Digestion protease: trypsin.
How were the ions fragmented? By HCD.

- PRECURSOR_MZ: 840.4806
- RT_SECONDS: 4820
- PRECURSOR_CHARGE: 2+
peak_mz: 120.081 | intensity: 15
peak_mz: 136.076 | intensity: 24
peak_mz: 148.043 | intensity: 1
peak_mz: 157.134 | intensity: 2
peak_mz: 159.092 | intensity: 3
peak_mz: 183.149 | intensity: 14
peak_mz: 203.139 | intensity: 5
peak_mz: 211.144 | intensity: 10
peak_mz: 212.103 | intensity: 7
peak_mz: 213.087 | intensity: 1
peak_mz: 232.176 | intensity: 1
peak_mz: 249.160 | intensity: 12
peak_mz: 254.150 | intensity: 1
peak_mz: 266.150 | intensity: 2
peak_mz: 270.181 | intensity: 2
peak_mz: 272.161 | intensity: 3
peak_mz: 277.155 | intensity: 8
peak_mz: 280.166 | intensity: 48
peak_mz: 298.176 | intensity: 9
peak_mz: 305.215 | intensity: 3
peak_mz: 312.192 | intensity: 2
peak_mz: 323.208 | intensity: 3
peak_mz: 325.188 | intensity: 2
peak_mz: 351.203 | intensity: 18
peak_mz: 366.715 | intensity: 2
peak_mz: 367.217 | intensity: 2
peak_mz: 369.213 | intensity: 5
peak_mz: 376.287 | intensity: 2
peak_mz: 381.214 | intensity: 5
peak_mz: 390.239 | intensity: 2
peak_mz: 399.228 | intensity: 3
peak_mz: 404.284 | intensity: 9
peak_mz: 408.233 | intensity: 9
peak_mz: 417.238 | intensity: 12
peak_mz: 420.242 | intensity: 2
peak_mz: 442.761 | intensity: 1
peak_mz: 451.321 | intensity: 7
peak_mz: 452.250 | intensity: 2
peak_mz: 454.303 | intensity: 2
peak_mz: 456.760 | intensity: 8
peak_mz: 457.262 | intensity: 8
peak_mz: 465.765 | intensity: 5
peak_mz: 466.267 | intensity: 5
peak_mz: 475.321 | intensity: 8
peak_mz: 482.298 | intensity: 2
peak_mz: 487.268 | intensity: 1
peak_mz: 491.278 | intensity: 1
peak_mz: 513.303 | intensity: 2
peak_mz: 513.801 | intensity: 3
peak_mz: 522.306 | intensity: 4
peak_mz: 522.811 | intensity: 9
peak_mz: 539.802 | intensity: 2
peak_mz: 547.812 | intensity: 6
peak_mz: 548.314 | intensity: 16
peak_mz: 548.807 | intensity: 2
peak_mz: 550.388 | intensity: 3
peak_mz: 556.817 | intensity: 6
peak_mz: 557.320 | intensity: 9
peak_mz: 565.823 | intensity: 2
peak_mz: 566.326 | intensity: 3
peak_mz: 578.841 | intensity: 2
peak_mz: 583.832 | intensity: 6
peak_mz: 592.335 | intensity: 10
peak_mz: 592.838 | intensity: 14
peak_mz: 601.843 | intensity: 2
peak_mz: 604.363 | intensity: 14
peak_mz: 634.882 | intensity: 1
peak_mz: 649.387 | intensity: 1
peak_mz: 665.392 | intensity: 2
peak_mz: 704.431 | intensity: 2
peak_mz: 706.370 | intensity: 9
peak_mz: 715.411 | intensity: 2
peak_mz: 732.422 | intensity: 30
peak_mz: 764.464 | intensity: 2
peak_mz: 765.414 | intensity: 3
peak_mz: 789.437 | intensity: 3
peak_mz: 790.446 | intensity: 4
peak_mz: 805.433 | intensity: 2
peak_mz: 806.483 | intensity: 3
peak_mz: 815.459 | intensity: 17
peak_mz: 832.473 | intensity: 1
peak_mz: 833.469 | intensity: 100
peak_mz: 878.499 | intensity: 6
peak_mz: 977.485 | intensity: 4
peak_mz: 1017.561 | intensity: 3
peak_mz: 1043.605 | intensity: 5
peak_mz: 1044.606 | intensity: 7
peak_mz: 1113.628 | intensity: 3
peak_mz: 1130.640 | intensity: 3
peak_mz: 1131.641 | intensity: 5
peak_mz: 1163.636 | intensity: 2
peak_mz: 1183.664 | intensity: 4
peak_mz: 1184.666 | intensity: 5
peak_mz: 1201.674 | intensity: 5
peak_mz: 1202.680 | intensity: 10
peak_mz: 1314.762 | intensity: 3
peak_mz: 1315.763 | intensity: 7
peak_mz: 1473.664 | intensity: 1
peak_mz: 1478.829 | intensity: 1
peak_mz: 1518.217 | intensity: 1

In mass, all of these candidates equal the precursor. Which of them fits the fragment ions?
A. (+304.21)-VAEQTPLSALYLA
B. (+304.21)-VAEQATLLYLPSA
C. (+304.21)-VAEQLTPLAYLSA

A: (+304.21)-VAEQTPLSALYLA. Count of matched b and y ions: 10 for A, 4 for B and 5 for C.

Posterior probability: 0.99
Assignments: b5 = 833.469, internal PLS-H2O = 280.166, b4 = 732.422, Imm-Y = 136.076, b5-H2O = 815.459, b3 = 604.363, b1 = 404.284, internal PLS = 298.176, b2 = 475.321, b7 iso1 = 1044.606, b7 = 1043.605, internal PLSA = 369.213, b9-H2O iso1 = 1184.666, y2 = 203.139, b9 = 1201.674, b9-H2O = 1183.664, internal LSA = 272.161, b8 = 1130.640, cleaved tag = 305.215, b10 = 1314.762, internal TPLS = 399.228, internal PLSAL = 482.298, a1 = 376.287, internal TPL = 312.192, a4 = 704.431, internal LYL = 390.239, internal LSA-H2O = 254.150